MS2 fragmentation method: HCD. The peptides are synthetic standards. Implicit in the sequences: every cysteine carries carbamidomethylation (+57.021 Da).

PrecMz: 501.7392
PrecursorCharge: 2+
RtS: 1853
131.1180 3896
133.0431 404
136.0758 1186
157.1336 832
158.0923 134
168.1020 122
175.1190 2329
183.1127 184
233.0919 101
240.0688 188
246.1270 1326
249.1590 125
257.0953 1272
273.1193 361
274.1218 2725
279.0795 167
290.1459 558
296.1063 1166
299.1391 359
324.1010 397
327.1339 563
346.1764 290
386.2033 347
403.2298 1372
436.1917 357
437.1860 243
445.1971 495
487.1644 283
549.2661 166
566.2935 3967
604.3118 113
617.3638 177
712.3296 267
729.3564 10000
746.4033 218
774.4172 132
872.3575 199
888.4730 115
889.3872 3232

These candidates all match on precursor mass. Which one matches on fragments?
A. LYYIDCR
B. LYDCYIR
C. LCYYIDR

Candidate C. b and y ions matched: 3 for A, 3 for B and 9 for C.

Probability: 99%
Fragment matches: 133.0431 [imm(C(cam))], 136.0758 [imm(Y)], 158.0923 [y1-NH3+], 175.1190 [y1+], 246.1270 [a2+], 273.1193 [y2-NH3+], 274.1218 [b2+], 290.1459 [y2+], 296.1063 [internal-CY-CO], 299.1391 [internal-YY-CO], 324.1010 [internal-CY], 327.1339 [internal-YY], 386.2033 [y3-NH3+], 403.2298 [y3+], 436.1917 [y6-H2O++], 437.1860 [b3+], 445.1971 [y6++], 487.1644 [internal-CYY], 549.2661 [y4-NH3+], 566.2935 [y4+], 712.3296 [y5-NH3+], 729.3564 [y5+], 872.3575 [y6-NH3+], 889.3872 [y6+]